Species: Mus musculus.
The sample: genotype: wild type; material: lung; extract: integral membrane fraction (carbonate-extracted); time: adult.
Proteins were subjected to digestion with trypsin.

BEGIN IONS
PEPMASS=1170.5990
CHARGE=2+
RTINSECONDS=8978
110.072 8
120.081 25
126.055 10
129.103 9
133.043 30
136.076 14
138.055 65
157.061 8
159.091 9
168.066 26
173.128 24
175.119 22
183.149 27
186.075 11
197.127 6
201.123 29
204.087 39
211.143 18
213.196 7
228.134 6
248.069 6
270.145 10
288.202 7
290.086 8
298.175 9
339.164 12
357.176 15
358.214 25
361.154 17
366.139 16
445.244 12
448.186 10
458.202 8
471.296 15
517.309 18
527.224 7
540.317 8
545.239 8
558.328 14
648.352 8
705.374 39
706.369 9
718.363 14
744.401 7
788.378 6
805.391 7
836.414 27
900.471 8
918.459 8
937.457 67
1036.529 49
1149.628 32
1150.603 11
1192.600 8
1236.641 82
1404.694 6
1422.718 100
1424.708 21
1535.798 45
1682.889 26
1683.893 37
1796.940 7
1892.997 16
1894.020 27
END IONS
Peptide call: SLC(cam)SPIFLWSLVTMGMTQLR
How sure: 99%
Other candidates: -
PTMs: carbamidomethylation on C3; Precursor mass error: -0.2 ppm; Backbone bonds with an ion: 16 of 19; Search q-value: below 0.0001; Source protein: Large neutral amino acids transporter small subunit 3 (Slc43a1, Q8BSM7); Protein positions: 298-317; Taxon: Mus musculus; Neutral mass: 2339.183 Da; Residues whose order the peaks leave open: S1-L2, S10-L11, T17-Q18
Peak labels:
1422.718: y12
1236.641: y11
937.457: y8
1036.529: y9
1535.798: y13
705.374: y6
1683.893: y14 13C
133.043: immonium C(cam)
201.123: b2
836.414: y7
183.149: int PI-CO
1682.889: y14
358.214: int PIF
120.081: immonium F
173.128: a2
175.119: y1
211.143: int PI
517.309: y4
361.154: b3
1892.997: y16
471.296: int PIFL
445.244: int SPIF
448.186: b4
298.175: int SPI
159.091: immonium W
900.471: b8-H2O
545.239: b5
648.352: y5
527.224: b5-H2O
805.391: b7
288.202: y2
1404.694: y12-H2O
248.069: int C(cam)S